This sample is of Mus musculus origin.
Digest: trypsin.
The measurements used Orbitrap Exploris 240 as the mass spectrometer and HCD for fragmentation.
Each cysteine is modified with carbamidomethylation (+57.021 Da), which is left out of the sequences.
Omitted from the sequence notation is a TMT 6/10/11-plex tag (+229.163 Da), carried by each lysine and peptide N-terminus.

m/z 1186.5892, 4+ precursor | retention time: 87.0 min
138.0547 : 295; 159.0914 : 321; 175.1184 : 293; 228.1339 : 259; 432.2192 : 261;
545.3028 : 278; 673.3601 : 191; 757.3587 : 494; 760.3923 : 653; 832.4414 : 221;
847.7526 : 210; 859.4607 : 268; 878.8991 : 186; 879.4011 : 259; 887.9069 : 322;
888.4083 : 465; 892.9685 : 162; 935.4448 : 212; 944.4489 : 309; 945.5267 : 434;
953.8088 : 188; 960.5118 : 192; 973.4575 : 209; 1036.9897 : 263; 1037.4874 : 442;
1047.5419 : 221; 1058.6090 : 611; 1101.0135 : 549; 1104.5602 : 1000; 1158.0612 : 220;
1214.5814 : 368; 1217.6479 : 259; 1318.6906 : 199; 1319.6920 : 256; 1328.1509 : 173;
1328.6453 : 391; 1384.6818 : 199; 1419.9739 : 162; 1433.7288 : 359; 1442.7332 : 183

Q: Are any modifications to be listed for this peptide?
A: None to report.

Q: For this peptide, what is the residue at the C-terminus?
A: Arginine (R).

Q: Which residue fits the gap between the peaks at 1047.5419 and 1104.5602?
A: The step is 57.0183; glycine (G) has residue mass 57.0215 and matches it.

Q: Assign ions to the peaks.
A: 159.09 = immonium W, 175.12 = y1, 228.13 = int(LN), 432.22 = y3, 545.30 = y4, 673.36 = y5, 757.36 = b11++, 859.46 = y7, 878.90 = b14-H2O++, 879.40 = b14-NH3++, 887.91 = b14++, 888.41 = b14++ isotope, 935.44 = b15-H2O++, 944.45 = b15++, 960.51 = y8, 1036.99 = b17++, 1037.49 = b17++ isotope, 1047.54 = y9, 1101.01 = b18++, 1104.56 = y10, 1214.58 = b20++, 1217.65 = y11, 1318.69 = y12, 1319.69 = y12 isotope, 1328.15 = b22++, 1328.65 = b22++ isotope, 1384.68 = b10, 1433.73 = y13

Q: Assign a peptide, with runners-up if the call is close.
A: DSGRDYVSQFESSSLGQQLNLNLLENWDTLGSTVSQLQER
Est. probability: 0.99

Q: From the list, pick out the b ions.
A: b10, b11, b14, b15, b17, b18, b20 and b22.

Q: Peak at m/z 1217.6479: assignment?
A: Assignment for m/z 1217.6479: y11, i.e. the last 11 residues (LGSTVSQLQER), charge 1+.